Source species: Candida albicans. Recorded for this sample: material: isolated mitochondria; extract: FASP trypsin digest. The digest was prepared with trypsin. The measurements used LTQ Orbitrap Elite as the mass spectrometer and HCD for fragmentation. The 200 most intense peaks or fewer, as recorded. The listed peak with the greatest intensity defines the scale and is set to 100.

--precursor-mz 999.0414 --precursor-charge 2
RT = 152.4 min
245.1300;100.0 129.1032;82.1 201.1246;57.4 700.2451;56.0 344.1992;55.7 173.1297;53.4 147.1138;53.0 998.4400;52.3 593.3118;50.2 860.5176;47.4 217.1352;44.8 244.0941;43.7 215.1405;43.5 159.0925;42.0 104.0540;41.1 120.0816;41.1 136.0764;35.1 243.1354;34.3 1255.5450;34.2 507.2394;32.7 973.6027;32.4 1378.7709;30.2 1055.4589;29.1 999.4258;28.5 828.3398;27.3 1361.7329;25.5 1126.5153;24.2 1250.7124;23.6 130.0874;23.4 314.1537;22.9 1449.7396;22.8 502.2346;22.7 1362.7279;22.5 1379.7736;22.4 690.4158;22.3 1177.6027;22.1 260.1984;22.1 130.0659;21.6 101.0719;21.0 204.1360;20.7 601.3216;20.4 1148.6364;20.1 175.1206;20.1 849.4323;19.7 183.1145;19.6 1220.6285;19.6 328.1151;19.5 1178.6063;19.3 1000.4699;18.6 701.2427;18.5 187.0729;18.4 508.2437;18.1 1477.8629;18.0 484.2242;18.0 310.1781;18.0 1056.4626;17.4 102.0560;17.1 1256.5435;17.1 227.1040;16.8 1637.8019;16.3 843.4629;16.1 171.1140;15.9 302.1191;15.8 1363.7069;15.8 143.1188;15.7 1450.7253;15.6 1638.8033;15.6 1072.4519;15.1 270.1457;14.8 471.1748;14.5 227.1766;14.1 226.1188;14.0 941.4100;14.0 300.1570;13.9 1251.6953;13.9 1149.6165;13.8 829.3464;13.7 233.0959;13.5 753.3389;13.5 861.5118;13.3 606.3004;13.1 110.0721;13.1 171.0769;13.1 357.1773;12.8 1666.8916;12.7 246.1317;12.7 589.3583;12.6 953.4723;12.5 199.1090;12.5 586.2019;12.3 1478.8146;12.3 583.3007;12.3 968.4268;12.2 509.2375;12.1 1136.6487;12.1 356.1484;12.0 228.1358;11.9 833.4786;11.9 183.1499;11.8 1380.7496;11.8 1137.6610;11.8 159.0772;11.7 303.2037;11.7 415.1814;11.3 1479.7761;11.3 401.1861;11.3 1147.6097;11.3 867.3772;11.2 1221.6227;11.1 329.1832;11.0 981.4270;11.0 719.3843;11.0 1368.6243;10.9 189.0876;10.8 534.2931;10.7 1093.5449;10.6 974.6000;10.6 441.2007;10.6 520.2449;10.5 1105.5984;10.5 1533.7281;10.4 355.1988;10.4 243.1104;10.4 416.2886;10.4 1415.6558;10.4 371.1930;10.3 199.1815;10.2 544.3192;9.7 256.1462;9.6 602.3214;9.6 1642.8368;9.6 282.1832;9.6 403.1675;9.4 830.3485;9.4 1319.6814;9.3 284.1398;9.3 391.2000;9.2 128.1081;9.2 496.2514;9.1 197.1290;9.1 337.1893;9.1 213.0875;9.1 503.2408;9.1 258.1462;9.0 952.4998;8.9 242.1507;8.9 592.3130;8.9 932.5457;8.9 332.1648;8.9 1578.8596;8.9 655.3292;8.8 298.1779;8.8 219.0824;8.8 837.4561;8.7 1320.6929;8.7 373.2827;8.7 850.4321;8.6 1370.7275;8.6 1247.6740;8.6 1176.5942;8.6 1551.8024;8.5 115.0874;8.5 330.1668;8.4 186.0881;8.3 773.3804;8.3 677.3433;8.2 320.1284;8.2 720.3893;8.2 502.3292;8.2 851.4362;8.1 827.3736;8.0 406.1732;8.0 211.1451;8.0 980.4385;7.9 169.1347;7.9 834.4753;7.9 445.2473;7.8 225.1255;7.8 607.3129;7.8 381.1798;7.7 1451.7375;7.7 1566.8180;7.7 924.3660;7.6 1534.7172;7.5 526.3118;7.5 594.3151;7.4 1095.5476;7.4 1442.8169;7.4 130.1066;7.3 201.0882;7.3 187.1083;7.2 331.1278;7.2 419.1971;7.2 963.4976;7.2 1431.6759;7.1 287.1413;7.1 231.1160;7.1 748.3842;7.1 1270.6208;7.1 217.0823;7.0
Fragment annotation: 147.1138 y1 +K; 260.1984 y2 +L; 373.2827 y3 +I; 502.3292 y4 +E; 589.3583 y5 +S; 690.4158 y6 +T; 860.5176 y8 +GL; 973.6027 y9 +L; 1250.7124 y11 +NY; 1378.7709 y12 +Q; 201.1246 b2 +VT; 332.1648 b3 +M; 419.1971 b4 +S; 520.2449 b5 +T; 129.1032 y1-H2O; 130.0874 y1-NH3; 1361.7329 y12-NH3; 183.1145 b2-H2O; 314.1537 b3-H2O; 401.1861 b4-H2O; 502.2346 b5-H2O; 1176.5942 b11-H2O; 173.1297 a2; 302.1191 int(TMS-H2O); 320.1284 int(TMS); 329.1832 int(TVQ); 330.1668 int(SEI); 391.2000 int(NYL); 406.1732 int(QNY); 101.0719 immonium Q; 102.0560 immonium E; 104.0540 immonium M; 136.0764 immonium Y; 130.1066 y1-H2O isotope; 503.2408 b5-H2O isotope; 974.6000 y9 isotope; 1362.7279 y12-NH3 isotope; 1379.7736 y12 isotope
Peptide call: VTMSTVQNYLGLTSEILK (0.99)
Explained intensity: 26%
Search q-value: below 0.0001
Species: Candida albicans
Order not shown by the fragments: V1-T2, N8-Y9, G11-L12